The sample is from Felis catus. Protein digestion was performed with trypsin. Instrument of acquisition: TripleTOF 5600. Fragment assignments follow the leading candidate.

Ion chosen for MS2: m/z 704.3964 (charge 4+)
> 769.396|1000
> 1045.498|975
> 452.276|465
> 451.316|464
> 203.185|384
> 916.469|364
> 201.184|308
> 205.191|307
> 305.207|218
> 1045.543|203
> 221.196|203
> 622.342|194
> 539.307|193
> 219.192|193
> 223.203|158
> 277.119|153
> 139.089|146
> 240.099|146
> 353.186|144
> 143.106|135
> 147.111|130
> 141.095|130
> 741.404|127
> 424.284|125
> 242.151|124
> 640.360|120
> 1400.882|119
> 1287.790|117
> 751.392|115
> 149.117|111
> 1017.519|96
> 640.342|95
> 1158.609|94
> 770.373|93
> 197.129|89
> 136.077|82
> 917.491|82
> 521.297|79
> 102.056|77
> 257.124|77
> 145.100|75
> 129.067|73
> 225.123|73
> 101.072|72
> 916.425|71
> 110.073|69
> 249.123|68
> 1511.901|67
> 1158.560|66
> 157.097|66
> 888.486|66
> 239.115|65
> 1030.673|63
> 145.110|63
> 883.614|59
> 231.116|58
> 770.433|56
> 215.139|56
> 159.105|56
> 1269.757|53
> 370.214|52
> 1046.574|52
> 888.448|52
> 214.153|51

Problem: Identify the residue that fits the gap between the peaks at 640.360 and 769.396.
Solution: The two peaks differ by 129.036; this matches glutamate (E), residue mass 129.043.

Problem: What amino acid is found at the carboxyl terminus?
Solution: K = lysine.

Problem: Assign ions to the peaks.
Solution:
- Imm-Q, 101.072
- EF-CO internal, 249.123
- QQ internal, 257.124
- EF internal, 277.119
- a1, 424.284
- y1, 451.316
- b1, 452.276
- b2-H2O, 521.297
- b2, 539.307
- b3-H2O, 622.342
- b3, 640.360
- a4, 741.404
- b4-H2O, 751.392
- b4, 769.396
- y2, 883.614
- b5, 916.469
- a6, 1017.519
- y3, 1030.673
- b6, 1045.498
- b7, 1158.609
- y5-H2O, 1269.757
- y5, 1287.790
- y6, 1400.882
- y7-NH3, 1511.901

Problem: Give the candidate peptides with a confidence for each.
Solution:
#1 (+304.21)-FSTEFELQQLEQFK(+304.21)K(+304.21) (99%)